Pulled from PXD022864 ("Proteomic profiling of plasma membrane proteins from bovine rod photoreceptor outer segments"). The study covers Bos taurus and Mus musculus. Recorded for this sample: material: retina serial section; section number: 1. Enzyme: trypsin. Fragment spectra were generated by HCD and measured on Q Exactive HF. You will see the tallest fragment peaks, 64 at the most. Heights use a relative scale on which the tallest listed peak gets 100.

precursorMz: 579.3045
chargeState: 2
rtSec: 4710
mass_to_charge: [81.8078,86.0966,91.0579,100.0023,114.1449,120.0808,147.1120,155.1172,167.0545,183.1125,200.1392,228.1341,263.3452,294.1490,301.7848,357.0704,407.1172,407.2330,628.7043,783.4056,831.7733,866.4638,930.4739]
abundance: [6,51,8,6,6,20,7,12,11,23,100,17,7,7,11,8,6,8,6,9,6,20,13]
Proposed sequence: NIFGFTALM[Oxidation]K
Probability correct: 99%
Explained intensity: 63%; Bonds covered: 5 of 9; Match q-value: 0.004; Species: Mus musculus; Precursor neutral mass: 1156.594 Da; Residues the ladder does not order: N1-I2, G4-A7
Explained peaks: 86.0966 imm(L/I) | 120.0808 imm(F) | 147.1120 y1 | 200.1392 a2 | 228.1341 b2 | 294.1490 y2 | 407.2330 y3 | 783.4056 y7 | 930.4739 y8